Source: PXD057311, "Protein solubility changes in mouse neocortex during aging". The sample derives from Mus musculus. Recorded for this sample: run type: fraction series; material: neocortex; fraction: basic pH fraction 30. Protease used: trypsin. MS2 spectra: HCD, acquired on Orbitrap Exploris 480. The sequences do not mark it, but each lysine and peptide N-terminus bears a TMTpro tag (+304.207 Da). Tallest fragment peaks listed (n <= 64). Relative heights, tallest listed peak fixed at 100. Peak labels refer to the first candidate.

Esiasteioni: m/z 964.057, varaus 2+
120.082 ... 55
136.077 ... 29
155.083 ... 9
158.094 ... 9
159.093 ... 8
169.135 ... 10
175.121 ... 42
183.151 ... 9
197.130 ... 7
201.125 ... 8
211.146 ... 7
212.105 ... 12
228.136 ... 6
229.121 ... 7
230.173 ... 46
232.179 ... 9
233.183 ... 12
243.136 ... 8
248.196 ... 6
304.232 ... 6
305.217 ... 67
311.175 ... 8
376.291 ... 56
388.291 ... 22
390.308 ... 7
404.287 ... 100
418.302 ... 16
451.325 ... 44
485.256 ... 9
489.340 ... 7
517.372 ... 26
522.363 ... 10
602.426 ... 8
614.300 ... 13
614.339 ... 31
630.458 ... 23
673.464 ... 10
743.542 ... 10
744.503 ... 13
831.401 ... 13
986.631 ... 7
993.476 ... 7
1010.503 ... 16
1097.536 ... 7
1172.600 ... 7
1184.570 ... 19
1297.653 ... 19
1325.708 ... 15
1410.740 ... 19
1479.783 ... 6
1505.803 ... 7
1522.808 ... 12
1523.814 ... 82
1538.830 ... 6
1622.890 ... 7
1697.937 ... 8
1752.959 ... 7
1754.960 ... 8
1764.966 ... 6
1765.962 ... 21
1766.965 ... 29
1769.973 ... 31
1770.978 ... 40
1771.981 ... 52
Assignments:
y1 +R: 175.121
y3 +FY: 485.256
y4 +E: 614.300
y8: 1010.503
y9 +S: 1097.536
y10 +S: 1184.570
y11 +L: 1297.653
y12 +L: 1410.740
y13 +L: 1523.814
b1 +V: 404.287
b2 +L: 517.372
b3 +L: 630.458
b4 +L: 743.542
y1-NH3: 158.094
y8-NH3: 993.476
y13-H2O: 1505.803
a1: 376.291
internal-PG: 155.083
internal-LS: 201.125
internal-LE: 243.136
Imm-F: 120.082
Imm-Y: 136.077
cleaved tag: 305.217
Leading candidate: VLLLSSPGLEEFYR (confidence 99%)
Modified residues: only the fixed ones | Calculated monoisotopic mass: 1926.0787 Da | Protein: Cell cycle and apoptosis regulator protein 2 (Ccar2, Q8VDP4) | Taxon: Mus musculus | Observed mass: 1926.099 Da | Residues the ladder does not order: P7-E10, F12-Y13